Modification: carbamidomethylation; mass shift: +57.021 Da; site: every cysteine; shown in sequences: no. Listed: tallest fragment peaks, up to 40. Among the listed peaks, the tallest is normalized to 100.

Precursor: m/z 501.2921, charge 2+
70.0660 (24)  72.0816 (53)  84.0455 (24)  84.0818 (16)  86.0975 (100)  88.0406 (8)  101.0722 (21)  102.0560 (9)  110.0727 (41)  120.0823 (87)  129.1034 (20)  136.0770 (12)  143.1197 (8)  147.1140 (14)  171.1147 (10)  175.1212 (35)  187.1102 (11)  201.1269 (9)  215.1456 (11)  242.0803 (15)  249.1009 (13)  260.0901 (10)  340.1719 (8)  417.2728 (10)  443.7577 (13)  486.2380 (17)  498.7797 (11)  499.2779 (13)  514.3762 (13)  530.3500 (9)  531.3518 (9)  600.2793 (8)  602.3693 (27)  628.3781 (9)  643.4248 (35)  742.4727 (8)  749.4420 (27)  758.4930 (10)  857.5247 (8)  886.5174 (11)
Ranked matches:
1. GSDVELLLR | 99%
PTMs: none
Formula: C43H76N12O15
Precursor error: +14.3 ppm
Species: Homo sapiens
Annotated peaks: 72.08 is imm(V), 84.05 is imm(E-18), 86.10 is imm(L/I), 88.04 is imm(D), 102.06 is imm(E), 175.12 is y1, 242.08 is b3-18, 260.09 is b3, 514.38 is y4, 643.42 is y5, 742.47 is y6, 857.52 is y7

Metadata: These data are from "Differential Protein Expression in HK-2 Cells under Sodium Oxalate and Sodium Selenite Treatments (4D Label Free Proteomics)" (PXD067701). Species sampled: Homo sapiens. Sample details: strain: HK-2; material: cells. Proteolytic enzyme: trypsin. These are HCD spectra acquired on Q Exactive.